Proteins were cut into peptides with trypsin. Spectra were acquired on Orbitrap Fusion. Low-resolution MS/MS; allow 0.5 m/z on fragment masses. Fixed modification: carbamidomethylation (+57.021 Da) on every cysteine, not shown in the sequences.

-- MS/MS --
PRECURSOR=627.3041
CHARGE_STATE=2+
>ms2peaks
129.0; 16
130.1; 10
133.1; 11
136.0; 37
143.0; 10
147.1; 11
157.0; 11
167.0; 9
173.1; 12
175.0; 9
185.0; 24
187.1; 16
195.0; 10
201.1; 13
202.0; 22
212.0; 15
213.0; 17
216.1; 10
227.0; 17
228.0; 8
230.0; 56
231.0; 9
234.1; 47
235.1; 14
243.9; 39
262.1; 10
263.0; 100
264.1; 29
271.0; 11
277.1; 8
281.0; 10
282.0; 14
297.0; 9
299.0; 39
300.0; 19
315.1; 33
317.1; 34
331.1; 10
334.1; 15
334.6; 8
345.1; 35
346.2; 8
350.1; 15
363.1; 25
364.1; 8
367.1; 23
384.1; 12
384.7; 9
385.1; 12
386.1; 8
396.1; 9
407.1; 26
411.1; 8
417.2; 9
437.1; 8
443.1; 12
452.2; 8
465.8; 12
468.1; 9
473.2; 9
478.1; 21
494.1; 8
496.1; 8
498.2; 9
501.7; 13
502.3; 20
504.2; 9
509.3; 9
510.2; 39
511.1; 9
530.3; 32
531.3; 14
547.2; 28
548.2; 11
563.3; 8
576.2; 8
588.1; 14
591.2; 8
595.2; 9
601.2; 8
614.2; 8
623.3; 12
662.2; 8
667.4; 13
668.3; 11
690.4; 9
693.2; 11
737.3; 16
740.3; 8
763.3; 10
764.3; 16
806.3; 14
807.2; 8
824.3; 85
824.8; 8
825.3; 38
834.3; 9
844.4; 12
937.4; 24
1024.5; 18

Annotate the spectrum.
129.0: y1-H2O, 147.1: y1, 202.0: a2, 212.0: b2-H2O, 213.0: b2-NH3, 216.1: y2-H2O, 230.0: b2, 234.1: y2, 299.0: b3-H2O, 317.1: b3, 345.1: y3-H2O, 363.1: y3, 364.1: y3 13C, 510.2: y4, 511.1: y4 13C, 614.2: b6-NH3, 623.3: y5, 737.3: y6, 806.3: y7-H2O, 807.2: y7-H2O 13C, 824.3: y7, 937.4: y8, 1024.5: y9

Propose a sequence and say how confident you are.
DNSISNIFESK
Probability: 99%
Competing matches: n/a

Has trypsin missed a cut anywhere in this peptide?
None present.

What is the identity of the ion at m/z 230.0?
m/z 230.0 = b2; the first 2 residues (DN), charge 1+.